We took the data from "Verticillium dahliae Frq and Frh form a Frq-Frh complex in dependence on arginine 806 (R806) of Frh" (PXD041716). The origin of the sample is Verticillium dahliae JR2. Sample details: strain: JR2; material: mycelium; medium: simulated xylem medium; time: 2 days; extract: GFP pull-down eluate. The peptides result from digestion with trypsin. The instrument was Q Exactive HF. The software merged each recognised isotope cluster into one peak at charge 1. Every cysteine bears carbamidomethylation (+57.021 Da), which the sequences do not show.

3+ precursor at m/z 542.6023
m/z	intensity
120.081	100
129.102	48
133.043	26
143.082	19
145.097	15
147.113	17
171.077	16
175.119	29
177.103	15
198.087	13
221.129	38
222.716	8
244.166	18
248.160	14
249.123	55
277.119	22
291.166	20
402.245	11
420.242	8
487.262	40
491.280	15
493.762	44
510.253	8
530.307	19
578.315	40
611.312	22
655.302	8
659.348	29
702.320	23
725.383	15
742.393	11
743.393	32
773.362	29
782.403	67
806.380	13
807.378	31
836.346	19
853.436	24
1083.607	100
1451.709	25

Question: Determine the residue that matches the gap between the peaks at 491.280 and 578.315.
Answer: The interval measures 87.035 and matches serine (S), residue mass 87.032.

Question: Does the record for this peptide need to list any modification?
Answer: Nope.

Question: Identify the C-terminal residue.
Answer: The residue is lysine (K).

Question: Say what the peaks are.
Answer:
147.113: y1 +K
248.160: y2 +T
420.242: y4 +TA
491.280: y5 +A
578.315: y6 +S
725.383: y7 +F
782.403: y8 +G
853.436: y9 +A
702.320: b7
773.362: b8 +A
129.102: y1-H2O
120.081: imm. F
133.043: imm. C(cam)

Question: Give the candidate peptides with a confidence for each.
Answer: KAPSSACAAGFSATATK (0.99)

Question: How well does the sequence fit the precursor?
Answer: The m/z should be 542.6032 in theory, so the error is -1.7 ppm.

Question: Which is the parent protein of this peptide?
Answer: PCI domain-containing protein (BJF96_g4174, A0A2J8CM00), residues 359 to 375.

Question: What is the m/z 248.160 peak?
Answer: At m/z 248.160: y2, corresponding to the last 2 residues (TK), charge 1+.